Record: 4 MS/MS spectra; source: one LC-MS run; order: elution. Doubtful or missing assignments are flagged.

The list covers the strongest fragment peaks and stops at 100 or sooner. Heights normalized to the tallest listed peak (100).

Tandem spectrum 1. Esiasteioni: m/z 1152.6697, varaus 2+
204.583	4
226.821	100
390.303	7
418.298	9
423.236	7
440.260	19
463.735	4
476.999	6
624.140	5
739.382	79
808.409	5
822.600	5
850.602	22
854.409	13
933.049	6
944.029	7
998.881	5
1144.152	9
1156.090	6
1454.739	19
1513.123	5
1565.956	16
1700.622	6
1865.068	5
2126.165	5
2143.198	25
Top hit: (tmtpro)-IK(tmtpro)PYLLNN(deam)GQNPPAR (85%) or something unlisted (15%)
What each peak is: a1 390.303; b1 418.298; y4-NH3 423.236; y4 440.260; y7 739.382; a2 822.600; b2 850.602; y8 854.409; b11^2 933.049; y14^2 944.029; prec-NH3^2 1144.152; y13 1454.739; b8 1565.956; b11 1865.068

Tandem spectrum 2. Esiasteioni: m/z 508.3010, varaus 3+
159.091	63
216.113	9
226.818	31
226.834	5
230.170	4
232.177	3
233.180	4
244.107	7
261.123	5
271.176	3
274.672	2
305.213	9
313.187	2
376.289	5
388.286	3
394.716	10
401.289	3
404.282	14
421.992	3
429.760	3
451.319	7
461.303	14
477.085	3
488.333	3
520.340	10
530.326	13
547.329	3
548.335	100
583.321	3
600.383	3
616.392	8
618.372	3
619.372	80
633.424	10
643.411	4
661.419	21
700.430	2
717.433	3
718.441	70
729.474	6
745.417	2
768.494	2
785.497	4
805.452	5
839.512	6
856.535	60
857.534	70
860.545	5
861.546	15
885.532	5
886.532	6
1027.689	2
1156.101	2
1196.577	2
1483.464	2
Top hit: (tmtpro)-VGSLGWAN(-nh3)K(tmtpro) (70%) or something unlisted (30%)
What each peak is: W immonium 159.091; GW-CO internal 216.113; GW internal 244.107; y2^2 274.672; whole tag 305.213; a1 376.289; y4-NH3^2 394.716; b1 404.282; y1 451.319; b2 461.303; a3 520.340; b3-H2O 530.326; b3 548.335; y3 619.372; a4 633.424; b4-H2O 643.411; b4 661.419; b5-H2O 700.430; b5 718.441; y4 805.452

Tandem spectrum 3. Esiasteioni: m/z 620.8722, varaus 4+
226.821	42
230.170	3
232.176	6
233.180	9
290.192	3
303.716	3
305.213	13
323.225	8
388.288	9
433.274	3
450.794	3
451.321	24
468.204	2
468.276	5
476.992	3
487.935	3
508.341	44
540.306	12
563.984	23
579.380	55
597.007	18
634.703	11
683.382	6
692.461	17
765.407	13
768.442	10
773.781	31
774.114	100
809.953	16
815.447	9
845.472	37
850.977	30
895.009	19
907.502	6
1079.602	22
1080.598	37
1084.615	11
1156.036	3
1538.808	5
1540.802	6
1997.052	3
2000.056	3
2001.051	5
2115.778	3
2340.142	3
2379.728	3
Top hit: (tmtpro)-YK(tmtpro)QEQTPLAVIAGK(tmtpro) + a sodium ion in place of a proton (+21.982 Da) (site open) (90%)
What each peak is: y3^2 290.192; whole tag 305.213; b2^2 450.794; y1 451.321; b1 468.276; y2 508.341; y3 579.380; y4 692.461; b8^2 809.953; b9^2 845.472; b10^2 895.009

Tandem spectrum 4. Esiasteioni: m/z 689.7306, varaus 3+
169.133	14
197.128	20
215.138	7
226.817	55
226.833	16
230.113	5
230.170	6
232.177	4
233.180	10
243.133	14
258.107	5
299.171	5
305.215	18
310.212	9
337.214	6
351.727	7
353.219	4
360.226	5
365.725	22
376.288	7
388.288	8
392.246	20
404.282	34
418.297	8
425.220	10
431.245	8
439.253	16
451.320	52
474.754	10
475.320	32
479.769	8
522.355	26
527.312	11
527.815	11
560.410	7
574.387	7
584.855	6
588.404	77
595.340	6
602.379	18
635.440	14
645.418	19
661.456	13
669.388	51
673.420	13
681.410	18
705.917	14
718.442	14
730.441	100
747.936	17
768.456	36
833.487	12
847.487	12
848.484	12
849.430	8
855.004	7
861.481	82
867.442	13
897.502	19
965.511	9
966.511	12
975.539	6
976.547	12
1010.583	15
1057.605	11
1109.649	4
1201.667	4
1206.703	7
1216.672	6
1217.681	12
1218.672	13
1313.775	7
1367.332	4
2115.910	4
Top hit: (tmtpro)-SPIAGMPVLEVW(diox)K(tmtpro) (90%)
What each peak is: whole tag 305.215; PVL internal 310.212; b1 392.246; PVLE internal 439.253; y1 451.320; a3 574.387; y7-NH3^2 595.340; b3 602.379; y2 669.388; b4 673.420; b5 730.441; y3 768.456; a6 833.487; b6 861.481; y4 897.502; y5 1010.583; b8 1057.605; y6 1109.649; y7 1206.703

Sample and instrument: Digestion protease: trypsin. Data were collected on Orbitrap Fusion Lumos.